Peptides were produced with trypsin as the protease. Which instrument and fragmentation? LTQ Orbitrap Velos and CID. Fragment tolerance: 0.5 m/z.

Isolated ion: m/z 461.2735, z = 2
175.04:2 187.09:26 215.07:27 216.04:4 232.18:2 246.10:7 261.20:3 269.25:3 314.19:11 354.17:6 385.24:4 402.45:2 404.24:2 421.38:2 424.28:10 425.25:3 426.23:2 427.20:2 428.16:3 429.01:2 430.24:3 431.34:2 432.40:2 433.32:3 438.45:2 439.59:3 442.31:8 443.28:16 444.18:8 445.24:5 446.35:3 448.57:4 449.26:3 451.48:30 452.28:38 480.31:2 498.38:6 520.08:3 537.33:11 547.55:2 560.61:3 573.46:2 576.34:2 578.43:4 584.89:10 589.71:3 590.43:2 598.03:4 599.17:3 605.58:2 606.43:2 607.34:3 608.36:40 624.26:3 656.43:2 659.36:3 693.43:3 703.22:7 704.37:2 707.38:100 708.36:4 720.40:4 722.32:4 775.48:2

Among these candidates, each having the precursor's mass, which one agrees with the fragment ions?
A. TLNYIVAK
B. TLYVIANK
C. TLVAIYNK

Candidate C.

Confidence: confident
Assignments: 187.09 a2, 215.07 b2, 261.20 y2, 314.19 b3, 385.24 b4, 424.28 y3, 425.25 y3 M+1, 452.28 p-H2O(2+), 480.31 b5-H2O, 498.38 b5, 537.33 y4, 608.36 y5, 707.38 y6, 708.36 y6 M+1, 775.48 b7